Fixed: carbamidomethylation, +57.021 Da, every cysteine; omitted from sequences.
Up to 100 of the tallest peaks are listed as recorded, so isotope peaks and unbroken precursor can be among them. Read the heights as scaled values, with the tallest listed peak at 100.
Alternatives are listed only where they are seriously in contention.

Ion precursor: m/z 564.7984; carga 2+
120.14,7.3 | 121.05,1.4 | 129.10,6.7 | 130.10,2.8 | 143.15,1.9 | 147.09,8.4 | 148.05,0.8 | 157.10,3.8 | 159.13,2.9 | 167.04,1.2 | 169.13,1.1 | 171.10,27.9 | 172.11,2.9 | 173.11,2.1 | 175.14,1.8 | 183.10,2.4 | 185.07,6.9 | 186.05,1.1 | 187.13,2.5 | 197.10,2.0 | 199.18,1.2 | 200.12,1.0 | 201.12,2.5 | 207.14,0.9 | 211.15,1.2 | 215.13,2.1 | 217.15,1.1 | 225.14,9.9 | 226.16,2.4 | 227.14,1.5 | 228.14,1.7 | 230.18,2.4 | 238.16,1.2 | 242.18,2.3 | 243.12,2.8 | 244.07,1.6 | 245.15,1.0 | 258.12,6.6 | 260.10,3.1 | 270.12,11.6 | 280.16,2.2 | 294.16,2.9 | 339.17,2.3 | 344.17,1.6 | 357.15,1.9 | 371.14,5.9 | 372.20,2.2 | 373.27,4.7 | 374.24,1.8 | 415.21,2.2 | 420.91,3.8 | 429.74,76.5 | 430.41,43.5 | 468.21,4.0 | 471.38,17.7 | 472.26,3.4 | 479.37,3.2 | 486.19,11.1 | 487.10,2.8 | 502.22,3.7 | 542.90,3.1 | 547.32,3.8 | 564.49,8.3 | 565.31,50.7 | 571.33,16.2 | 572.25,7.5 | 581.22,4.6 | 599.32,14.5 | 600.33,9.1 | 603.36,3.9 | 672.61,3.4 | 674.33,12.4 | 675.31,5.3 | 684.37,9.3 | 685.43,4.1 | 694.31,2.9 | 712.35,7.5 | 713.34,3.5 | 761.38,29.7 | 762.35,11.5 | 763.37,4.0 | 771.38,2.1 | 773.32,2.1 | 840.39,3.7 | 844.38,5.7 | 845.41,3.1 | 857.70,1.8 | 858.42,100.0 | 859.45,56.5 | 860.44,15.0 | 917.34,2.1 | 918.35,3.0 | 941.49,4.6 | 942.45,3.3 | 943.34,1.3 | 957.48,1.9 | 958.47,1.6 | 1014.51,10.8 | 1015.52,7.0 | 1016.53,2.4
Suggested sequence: [Acetyl]-EEGGNLGGLIK
Probability correct: 90%
Elemental formula: C48H81N13O18
Theoretical neutral mass: 1127.5823 Da
Precursor error: -0.0 ppm
Intensity explained: 10%
Bond coverage: 6 of 10
Taxon: Homo sapiens
Residues the ladder does not order: E1-G3, N5-G7
Ion assignments: 430.41 = y4 | 147.09 = y1 | 129.10 = y1-H2O | 373.27 = y3 | 260.10 = y2 | 243.12 = y2-NH3 | 242.18 = y2-H2O | 415.21 = b4 | 771.38 = y8

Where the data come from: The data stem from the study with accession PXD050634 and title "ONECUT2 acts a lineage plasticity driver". Source organism: Homo sapiens. Experimental condition: treatment: Myc-Trap pull-down (bait ONECUT2-myc); extract: Myc-Trap immunoprecipitate, in-gel tryptic digest. The digest was prepared with trypsin. MS instrument: Orbitrap Fusion Lumos. Low-resolution MS/MS; allow 0.5 m/z on fragment masses.